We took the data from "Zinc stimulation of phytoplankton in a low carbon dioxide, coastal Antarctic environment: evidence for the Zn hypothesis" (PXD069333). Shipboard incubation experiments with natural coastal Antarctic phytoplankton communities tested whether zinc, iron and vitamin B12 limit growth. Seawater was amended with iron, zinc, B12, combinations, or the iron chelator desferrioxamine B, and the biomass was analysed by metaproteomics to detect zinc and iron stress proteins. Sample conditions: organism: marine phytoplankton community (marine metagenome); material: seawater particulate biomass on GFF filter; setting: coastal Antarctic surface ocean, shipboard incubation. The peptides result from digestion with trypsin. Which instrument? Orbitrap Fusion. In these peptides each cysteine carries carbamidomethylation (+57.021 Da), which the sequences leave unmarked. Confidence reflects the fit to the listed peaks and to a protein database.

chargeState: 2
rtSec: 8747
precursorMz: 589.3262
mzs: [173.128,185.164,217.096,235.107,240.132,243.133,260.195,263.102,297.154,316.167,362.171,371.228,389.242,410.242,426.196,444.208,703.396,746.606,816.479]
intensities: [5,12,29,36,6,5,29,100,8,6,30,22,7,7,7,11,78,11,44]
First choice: FDVLGGSIELK
ID confidence: 0.99
Molecular formula: C54H88N12O17 | Error: -1.0 ppm | Matched intensity: 77% | Cleavages seen: 5 of 10 | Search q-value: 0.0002 | Measured neutral mass: 1176.638 Da
Interpreted peaks: y2 = 260.195 | y3 = 389.242 | y7 = 703.396 | y8 = 816.479 | b2 = 263.102 | b3 = 362.171 | y3-H2O = 371.228 | a2 = 235.107 | int. IE = 243.133